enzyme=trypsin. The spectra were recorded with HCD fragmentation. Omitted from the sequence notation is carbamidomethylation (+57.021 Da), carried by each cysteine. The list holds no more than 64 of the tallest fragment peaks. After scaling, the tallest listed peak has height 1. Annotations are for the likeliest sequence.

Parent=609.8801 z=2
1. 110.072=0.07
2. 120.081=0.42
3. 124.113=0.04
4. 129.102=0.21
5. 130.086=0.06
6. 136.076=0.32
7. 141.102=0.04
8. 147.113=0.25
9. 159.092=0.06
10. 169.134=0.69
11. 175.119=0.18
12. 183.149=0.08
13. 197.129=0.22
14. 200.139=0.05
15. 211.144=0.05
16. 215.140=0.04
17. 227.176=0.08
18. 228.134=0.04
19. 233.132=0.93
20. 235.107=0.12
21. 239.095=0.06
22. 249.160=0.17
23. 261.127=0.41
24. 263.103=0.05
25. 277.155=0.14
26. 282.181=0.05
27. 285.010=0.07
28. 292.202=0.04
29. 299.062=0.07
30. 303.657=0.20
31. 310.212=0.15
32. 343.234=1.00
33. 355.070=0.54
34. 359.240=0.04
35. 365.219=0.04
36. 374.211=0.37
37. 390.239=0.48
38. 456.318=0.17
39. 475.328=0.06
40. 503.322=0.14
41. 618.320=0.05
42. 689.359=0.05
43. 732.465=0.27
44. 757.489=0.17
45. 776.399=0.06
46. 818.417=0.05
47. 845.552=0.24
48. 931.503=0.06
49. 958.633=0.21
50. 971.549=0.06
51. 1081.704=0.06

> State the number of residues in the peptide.
10 amino acid residues.

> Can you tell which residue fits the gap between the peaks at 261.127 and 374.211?
Here the gap is 113.084, a match for leucine or isoleucine (L/I) with its residue mass of 113.084.

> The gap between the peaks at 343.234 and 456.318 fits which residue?
They sit 113.084 apart, and that matches leucine or isoleucine (L/I) (residue mass 113.084).

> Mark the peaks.
147.113 is y1; 343.234 is y3; 456.318 is y4; 732.465 is y6; 845.552 is y7; 958.633 is y8; 261.127 is b2; 374.211 is b3; 129.102 is y1-H2O; 130.086 is y1-NH3; 197.129 is b2-CH4SO; 310.212 is b3-CH4SO; 233.132 is a2; 183.149 is internal LP-CO; 211.144 is internal LP; 227.176 is internal IL; 249.160 is internal IY-CO; 277.155 is internal IY; 390.239 is internal LIY; 503.322 is internal ILIY; 136.076 is immonium Y

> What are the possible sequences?
#1 M[Oxidation]ILIYLLPVK (confidence 99%)